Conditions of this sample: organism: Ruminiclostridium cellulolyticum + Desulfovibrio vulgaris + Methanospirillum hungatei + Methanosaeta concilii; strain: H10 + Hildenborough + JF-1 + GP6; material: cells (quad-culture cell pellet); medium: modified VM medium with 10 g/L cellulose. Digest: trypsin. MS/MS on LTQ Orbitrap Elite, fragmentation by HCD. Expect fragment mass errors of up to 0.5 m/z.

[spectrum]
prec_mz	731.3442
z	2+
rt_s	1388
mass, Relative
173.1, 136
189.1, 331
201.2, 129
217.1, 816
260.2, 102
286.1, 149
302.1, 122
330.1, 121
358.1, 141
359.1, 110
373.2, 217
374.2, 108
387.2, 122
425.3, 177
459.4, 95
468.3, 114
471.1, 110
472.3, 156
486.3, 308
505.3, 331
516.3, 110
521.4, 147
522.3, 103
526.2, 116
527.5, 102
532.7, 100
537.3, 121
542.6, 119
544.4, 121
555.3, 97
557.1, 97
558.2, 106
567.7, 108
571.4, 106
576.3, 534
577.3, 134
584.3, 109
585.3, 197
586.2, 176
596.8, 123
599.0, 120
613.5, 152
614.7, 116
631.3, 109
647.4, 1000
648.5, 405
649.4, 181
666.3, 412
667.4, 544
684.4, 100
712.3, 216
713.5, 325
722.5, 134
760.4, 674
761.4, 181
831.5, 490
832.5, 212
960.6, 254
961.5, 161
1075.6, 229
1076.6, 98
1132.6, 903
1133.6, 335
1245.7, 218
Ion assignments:
mz,ion
505.3,y4
576.3,y5
647.4,y6
760.4,y7
831.5,y8
960.6,y9
1075.6,y10
1132.6,y11
1245.7,y12
217.1,b2
330.1,b3
387.2,b4
631.3,b6
373.2,y3-H2O
189.1,a2
722.5,precursor-H2O 2+
577.3,y5 M+1
648.5,y6 M+1
761.4,y7 M+1
832.5,y8 M+1
961.5,y9 M+1
1076.6,y10 M+1
1133.6,y11 M+1
Matches:
1. SEIGDEALAANTRD (almost certain)
Molecular formula: C58H96N18O26; Explained intensity: 56%; Bond coverage: 9 of 13; From protein: Extracellular solute-binding protein family 1 (Ccel_3246, B8I0X9); Species: Ruminiclostridium cellulolyticum; Measured neutral mass: 1460.674 Da